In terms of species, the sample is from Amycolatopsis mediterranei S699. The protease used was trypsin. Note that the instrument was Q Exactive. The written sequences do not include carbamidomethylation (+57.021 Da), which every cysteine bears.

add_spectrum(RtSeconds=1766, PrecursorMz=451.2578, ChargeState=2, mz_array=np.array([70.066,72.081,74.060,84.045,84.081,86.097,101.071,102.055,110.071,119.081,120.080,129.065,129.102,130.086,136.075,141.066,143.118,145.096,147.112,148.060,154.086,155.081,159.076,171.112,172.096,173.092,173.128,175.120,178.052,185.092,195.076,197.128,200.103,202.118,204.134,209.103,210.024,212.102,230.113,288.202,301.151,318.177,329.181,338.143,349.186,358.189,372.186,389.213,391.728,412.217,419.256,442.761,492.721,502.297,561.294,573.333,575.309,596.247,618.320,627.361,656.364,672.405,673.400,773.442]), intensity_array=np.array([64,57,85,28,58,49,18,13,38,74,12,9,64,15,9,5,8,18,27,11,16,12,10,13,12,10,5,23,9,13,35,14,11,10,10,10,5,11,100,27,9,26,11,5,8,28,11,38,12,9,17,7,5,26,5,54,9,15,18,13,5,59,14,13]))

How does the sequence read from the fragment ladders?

Given a precursor m/z of 451.2578 and a charge of 2+, the neutral mass equals 900.501 Da.

Reading from the C-terminal end, the y series starts at water plus a proton (19.018):
y1 147.112: +128.094 = K
y2 204.134: +57.022 = G
y3 318.177: +114.043 = N
y4 389.213: +71.036 = A
y5 502.297: +113.084 = L/I
y6 573.333: +71.036 = A
y7 672.405: +99.072 = V
MH+ - last y ion: 229.10 = maybe Q + T; order not shown

b ladder as read from the N-terminus, with a proton (1.007) as the base:
b2 230.113: +229.106 = maybe Q + T; order not shown
b3 329.181: +99.068 = V

Partial sequence: <229.106>VALANGK. I and L are not distinguished.

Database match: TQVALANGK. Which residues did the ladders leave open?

Gap 229.106 -> TQ (229.106)
Calculated mass 900.503 Da; observed 900.501 Da.

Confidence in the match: 0.99
Peak labels: 72.08 = imm. V, 74.06 = a1, 84.05 = imm. Q-NH3, 84.08 = imm. K-NH3, 86.10 = imm. L/I, 101.07 = imm. Q, 129.10 = y1-H2O, 130.09 = y1-NH3, 143.12 = int. VA-CO, 147.11 = y1, 171.11 = int. VA, 202.12 = a2, 204.13 = y2, 212.10 = b2-H2O, 230.11 = b2, 301.15 = y3-NH3, 318.18 = y3, 329.18 = b3, 372.19 = y4-NH3, 389.21 = y4, 502.30 = y5, 573.33 = y6, 672.41 = y7